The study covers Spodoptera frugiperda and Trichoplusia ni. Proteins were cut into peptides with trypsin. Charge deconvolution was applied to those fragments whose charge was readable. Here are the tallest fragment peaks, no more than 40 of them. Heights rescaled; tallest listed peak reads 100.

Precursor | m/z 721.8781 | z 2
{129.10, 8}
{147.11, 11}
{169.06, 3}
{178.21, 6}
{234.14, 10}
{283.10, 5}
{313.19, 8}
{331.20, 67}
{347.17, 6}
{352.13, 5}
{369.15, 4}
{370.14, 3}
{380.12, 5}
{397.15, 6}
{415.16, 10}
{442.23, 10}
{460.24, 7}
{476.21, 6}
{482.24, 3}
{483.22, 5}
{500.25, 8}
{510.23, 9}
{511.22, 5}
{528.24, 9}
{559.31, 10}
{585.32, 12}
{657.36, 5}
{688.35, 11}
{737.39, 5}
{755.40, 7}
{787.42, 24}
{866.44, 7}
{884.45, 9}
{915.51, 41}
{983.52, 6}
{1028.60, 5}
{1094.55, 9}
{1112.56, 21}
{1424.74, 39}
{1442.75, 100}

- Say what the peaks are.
  129.10: y1-H2O
147.11: y1
169.06: b2-H2O
234.14: y2
283.10: b3-H2O
313.19: y3-H2O
331.20: y3
397.15: b4-H2O
415.16: b4
442.23: y4-H2O
460.24: y4
500.25: a5
510.23: b5-H2O
511.22: b5-NH3
528.24: b5
559.31: y5
657.36: y12²⁺
688.35: y6
737.39: b7-H2O
755.40: b7
787.42: y7
866.44: b8-H2O
884.45: b8
915.51: y8
983.52: b9
1028.60: y9
1094.55: b10-H2O
1112.56: b10
1442.75: precursor

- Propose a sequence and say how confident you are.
  EGNNIKVEVEPSK
Est. probability: 99%